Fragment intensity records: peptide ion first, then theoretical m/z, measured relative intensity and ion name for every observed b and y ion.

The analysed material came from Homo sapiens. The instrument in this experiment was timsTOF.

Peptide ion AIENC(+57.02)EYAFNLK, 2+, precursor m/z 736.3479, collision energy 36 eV
260.20 63 = y(2)
314.17 40 = b(3)
374.24 40 = y(3)
428.21 72 = b(4)
521.31 81 = y(4)
588.24 32 = b(5)
592.35 72 = y(5)
717.29 23 = b(6)
755.41 68 = y(6)
884.45 91 = y(7)
951.39 49 = b(8)
1044.48 71 = y(8)
1158.52 100 = y(9)
1287.57 32 = y(10)

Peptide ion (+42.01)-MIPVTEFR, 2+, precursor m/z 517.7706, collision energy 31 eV
322.19 13 = y(2)
451.23 8 = y(3)
552.28 42 = y(4)
651.35 17 = y(5)
713.35 15 = b(6)
748.40 100 = y(6)
861.48 11 = y(7)

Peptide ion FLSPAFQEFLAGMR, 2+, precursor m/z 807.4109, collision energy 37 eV
261.16 57 = b(2)
306.16 50 = y(2)
348.19 50 = b(3)
363.18 30 = y(3)
434.22 72 = y(4)
445.24 36 = b(4)
516.28 56 = b(5)
547.30 30 = y(5)
663.35 79 = b(6)
694.37 62 = y(6)
791.41 21 = b(7)
823.41 100 = y(7)
920.45 21 = b(8)
951.47 72 = y(8)
1098.54 46 = y(9)
1169.58 32 = y(10)
1180.60 24 = b(10)
1266.63 50 = y(11)
1353.66 21 = y(12)
1439.70 22 = b(13)